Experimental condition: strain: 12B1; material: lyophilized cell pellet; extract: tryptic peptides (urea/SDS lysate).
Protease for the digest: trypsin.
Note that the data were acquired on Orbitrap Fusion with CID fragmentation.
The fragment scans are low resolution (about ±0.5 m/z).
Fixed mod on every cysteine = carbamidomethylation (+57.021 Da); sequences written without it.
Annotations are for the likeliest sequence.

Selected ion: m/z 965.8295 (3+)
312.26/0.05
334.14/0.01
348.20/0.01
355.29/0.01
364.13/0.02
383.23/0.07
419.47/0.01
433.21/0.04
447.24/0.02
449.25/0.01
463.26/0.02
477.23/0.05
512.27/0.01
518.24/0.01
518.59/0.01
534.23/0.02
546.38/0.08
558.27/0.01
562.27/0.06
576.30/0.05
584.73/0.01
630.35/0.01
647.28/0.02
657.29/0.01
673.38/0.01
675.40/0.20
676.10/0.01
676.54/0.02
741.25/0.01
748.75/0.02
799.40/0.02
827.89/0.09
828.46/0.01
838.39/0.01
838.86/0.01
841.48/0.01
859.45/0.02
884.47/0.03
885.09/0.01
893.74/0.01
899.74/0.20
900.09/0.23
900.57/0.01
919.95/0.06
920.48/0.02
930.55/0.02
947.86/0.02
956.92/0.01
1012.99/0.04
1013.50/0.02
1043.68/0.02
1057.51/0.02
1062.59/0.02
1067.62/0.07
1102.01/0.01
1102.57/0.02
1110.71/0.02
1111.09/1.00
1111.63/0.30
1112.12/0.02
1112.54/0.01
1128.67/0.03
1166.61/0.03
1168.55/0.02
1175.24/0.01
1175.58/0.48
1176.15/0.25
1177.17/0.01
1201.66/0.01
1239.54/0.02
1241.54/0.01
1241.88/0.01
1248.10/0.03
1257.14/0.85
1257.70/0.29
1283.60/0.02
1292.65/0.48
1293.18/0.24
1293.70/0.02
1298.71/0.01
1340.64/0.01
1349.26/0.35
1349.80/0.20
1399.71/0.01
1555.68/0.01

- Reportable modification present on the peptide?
  None.

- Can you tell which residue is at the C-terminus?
  K (lysine).

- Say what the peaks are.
  b3 312.26; b4 383.23; b5 546.38; b6 675.40; y14^2 748.75; y15^2 799.40; y16^2 827.89; y17^2 884.47; y25^3 900.09; y18^2 919.95; y19^2 1012.99; b9 1057.51; y9 1067.62; y21^2 1111.09; b10 1128.67; y22-H2O^2 1166.61; y22^2 1175.58; y23-H2O^2 1248.10; y23^2 1257.14; y24-H2O^2 1283.60; y24^2 1292.65; y25^2 1349.26

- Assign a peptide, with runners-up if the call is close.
  VVIAYEPVWAIGTGVTATPEQAQETHK
Confidence: 0.99

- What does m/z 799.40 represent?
  What appears at m/z 799.40 is y15^2, namely the last 15 residues (TGVTATPEQAQETHK), charge 2+.

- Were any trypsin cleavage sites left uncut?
  No.